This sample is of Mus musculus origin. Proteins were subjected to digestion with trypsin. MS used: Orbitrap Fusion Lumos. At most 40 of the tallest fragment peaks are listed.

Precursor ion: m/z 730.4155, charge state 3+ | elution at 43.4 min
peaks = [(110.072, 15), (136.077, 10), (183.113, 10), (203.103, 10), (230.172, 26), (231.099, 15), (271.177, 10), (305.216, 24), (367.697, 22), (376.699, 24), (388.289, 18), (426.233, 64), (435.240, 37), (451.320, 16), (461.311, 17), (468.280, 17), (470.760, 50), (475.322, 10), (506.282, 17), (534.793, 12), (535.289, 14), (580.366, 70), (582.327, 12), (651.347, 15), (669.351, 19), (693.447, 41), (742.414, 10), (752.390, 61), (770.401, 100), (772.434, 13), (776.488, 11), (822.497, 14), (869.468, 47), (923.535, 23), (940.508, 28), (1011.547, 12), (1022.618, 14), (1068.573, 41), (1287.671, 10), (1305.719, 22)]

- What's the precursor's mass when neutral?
  2188.225 Da = 3 × (m/z − 1.00728).

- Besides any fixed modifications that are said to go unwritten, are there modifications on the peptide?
  Yes. Mods: a TMTpro tag on the N-terminus and a TMTpro tag on K15.

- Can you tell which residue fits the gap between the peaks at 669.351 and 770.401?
  The residue matching the gap of 101.050 is threonine (T), residue mass 101.048.

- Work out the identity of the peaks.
  Imm-Y 136.077
internal TE-CO 203.103
internal TE 231.099
cleaved tag 305.216
b1 468.280
y2 580.366
b3 582.327
b4-H2O 651.347
b4 669.351
y3 693.447
b5-H2O 752.390
b5 770.401
internal TEIK[TMTpro] 776.488
y4 822.497
b6 869.468
y5 923.535
b7 940.508
b8 1011.547
y6 1022.618
b9 1068.573

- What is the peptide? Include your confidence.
  1. [TMTpro]-YGGSTVAAGVVTEIK[TMTpro]E (confidence 99%)

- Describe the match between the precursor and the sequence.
  The mass error is +0.5 ppm, as the calculated m/z is 730.4152.